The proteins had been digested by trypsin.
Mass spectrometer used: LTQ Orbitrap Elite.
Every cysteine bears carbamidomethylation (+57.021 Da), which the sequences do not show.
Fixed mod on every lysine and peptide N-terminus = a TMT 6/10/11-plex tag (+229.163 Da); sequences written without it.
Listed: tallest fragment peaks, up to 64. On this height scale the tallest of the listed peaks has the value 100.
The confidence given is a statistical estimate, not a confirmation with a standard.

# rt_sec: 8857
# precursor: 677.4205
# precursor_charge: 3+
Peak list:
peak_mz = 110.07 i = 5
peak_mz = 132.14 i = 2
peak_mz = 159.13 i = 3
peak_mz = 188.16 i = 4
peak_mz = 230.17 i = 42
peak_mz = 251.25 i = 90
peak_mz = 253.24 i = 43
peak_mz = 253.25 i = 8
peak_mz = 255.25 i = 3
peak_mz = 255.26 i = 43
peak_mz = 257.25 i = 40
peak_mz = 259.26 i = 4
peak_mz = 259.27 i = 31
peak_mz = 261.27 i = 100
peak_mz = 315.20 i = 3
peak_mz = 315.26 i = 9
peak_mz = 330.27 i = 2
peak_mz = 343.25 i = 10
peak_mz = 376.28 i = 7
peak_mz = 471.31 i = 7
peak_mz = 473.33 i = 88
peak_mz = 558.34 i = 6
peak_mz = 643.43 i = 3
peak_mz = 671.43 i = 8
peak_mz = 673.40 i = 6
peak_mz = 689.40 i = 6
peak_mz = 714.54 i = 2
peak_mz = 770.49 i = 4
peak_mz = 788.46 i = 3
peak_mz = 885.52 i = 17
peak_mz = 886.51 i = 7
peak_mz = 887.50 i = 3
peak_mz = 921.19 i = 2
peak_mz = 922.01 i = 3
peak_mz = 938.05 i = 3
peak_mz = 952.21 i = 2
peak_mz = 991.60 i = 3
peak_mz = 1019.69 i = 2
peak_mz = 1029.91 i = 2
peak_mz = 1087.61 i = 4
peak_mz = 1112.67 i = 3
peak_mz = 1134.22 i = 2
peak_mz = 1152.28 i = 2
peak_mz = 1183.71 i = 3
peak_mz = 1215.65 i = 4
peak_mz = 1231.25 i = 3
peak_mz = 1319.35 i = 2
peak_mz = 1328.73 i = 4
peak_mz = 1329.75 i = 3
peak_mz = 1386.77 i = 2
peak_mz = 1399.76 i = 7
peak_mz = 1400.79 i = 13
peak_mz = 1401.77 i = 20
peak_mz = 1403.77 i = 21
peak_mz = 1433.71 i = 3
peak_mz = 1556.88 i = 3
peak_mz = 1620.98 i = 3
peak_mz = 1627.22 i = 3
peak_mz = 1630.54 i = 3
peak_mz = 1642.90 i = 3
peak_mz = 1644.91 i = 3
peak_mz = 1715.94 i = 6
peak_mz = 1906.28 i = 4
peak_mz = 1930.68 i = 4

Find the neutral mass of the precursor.
Result 2029.240 Da; calc: (m/z − 1.00728) × 3.

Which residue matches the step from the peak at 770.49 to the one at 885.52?
Measured gap 115.03 versus residue mass 115.03: a match to aspartate (D).

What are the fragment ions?
  376.28 y1 +K
  473.33 y2 +P
  689.40 y4 +TD
  788.46 y5 +V
  343.25 b1 +L
  471.31 b2 +Q
  558.34 b3 +S
  671.43 b4 +L
  770.49 b5 +V
  885.52 b6 +D
  315.26 a1
  230.17 intact tag

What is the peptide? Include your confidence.
LQSLVDKVTDPK (confident)

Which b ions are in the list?
b1, b2, b3, b4, b5 and b6.

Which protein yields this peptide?
Dyp-type peroxidase C-terminal domain-containing protein (MGAL_10B038734, A0A8B6GYJ9), residues 117 to 128.

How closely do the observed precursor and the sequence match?
The computed m/z is 677.4203; the error is therefore +0.2 ppm.

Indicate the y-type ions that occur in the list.
y1, y2, y4 and y5.